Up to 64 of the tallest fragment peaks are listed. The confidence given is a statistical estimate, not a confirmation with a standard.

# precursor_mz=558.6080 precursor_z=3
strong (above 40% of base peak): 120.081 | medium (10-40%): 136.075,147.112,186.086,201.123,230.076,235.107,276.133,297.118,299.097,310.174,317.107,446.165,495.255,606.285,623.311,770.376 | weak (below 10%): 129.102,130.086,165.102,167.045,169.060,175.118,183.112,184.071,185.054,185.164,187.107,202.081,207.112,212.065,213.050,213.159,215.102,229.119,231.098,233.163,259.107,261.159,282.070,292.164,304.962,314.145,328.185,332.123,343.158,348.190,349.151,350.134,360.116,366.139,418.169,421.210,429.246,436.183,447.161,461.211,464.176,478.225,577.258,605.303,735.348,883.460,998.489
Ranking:
* NDSFIVDLFQGQYK: 0.99
Share of listed intensity explained: 87%; Bond coverage: 11 of 13; Protein: Ubiquitin carboxyl-terminal hydrolase 19 (Usp19, Q3UJD6); Observed mass: 1672.802 Da; Order not fixed by the main ion series: N1-D2, G11-Q12
Fragment annotation: 120.081 is immonium F, 129.102 is y1-H2O, 130.086 is y1-NH3, 136.075 is immonium Y, 147.112 is y1, 185.164 is int(IV-CO), 186.086 is int(QG), 187.107 is int(VD-CO), 201.123 is int(DL-CO), 202.081 is a2, 207.112 is int(SF-CO), 212.065 is b2-H2O, 213.050 is b2-NH3, 213.159 is int(IV), 215.102 is int(VD), 229.119 is int(DL), 230.076 is b2, 233.163 is int(FI-CO), 235.107 is int(SF), 261.159 is int(FI), 276.133 is int(FQ), 292.164 is y2-H2O, 299.097 is b3-H2O, 310.174 is y2, 314.145 is int(QGQ), 317.107 is b3, 328.185 is int(IVD), 332.123 is int(DSF-H2O), 348.190 is int(SFI), 349.151 is int(GQY), 350.134 is int(DSF), 421.210 is y3-NH3, 436.183 is a4, 446.165 is b4-H2O, 461.211 is int(FQGQ), 464.176 is b4, 478.225 is y4-NH3, 495.255 is y4, 577.258 is b5, 606.285 is y5-NH3, 623.311 is y5, 770.376 is y6, 883.460 is y7, 998.489 is y8

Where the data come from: The sample was sourced from Mus musculus. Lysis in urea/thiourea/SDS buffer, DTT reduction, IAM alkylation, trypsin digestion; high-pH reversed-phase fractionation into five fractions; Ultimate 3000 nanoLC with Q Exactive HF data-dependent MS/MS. Sample conditions: material: male germ cells; fraction: fraction 3. Digestion protease: trypsin. Mass spectrometer Q Exactive HF, fragmentation HCD.